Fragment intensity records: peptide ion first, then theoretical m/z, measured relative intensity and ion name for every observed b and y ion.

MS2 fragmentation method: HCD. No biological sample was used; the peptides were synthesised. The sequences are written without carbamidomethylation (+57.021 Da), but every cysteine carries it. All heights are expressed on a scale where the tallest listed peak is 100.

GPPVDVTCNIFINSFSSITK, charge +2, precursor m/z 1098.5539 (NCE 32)
147.113,10 = y1
155.081,100 = b2
248.160,38 = y2
252.134,71 = b3
351.203,31 = b4
361.245,13 = y3
448.277,26 = y4
466.230,60 = b5
535.309,28 = y5
565.298,44 = b6
666.346,15 = b7
682.377,23 = y6
769.409,33 = y7
883.452,77 = y8
940.419,8 = b9
996.536,46 = y9
1053.503,21 = b10
1070.043,14 = y19++
1143.604,86 = y10
1200.572,11 = b11
1256.688,26 = y11
1313.656,10 = b12
1370.731,23 = y12
1530.762,34 = y13
1631.810,62 = y14
1730.878,18 = y15
1845.905,23 = y16

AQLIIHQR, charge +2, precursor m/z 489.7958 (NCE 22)
175.119,7 = y1
200.103,83 = b2
277.164,2 = y4++
303.178,17 = y2
313.187,64 = b3
333.706,4 = y5++
390.248,60 = y6++
426.271,22 = b4
440.236,43 = y3
454.277,13 = y7++
539.355,2 = b5
553.320,75 = y4
666.405,70 = y5
676.414,10 = b6
779.489,100 = y6
804.473,4 = b7

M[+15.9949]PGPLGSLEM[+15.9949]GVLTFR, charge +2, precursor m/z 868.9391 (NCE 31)
175.119,32 = y1
245.095,73 = b2
302.117,29 = b3
322.187,21 = y2
423.235,41 = y3
512.254,20 = b5
536.319,44 = y4
656.307,5 = b7
692.409,36 = y6
718.384,59 = y13++
746.895,71 = y14++
795.421,72 = y15++
839.444,31 = y7
898.434,6 = b9
968.487,48 = y8
1081.571,38 = y9
1168.603,45 = y10
1225.625,100 = y11
1338.709,9 = y12
1435.761,46 = y13
1492.783,25 = y14

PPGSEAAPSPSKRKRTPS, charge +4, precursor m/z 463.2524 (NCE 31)
106.050,2 = y1
203.103,6 = y2
252.134,1 = b3
304.150,2 = y3
339.166,2 = b4
352.881,3 = y9+++
414.242,21 = y11+++
437.921,2 = y12+++
468.209,11 = b5
528.817,38 = y9++
539.246,34 = b6
549.969,5 = b16+++
572.333,17 = y10++
610.283,11 = b7
620.860,100 = y11++
656.378,8 = y12++
691.897,5 = y13++
756.418,4 = y14++

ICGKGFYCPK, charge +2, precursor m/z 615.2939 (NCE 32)
147.113,5 = y1
244.166,43 = y2
274.122,22 = b2
331.143,4 = b3
404.196,16 = y3
450.226,6 = y7++
459.238,2 = b4
478.737,7 = y8++
516.260,2 = b5
558.752,100 = y9++
567.260,9 = y4
663.328,3 = b6
714.328,9 = y5
771.349,44 = y6
826.392,3 = b7
899.444,8 = y7
956.466,50 = y8
986.422,6 = b8
1116.496,11 = y9

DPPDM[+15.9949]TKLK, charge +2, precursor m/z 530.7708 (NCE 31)
147.113,6 = y1
213.087,13 = b2
260.197,3 = y2
310.140,2 = b3
424.731,16 = y7++
473.257,100 = y8++
636.375,4 = y5
751.402,5 = y6
848.455,48 = y7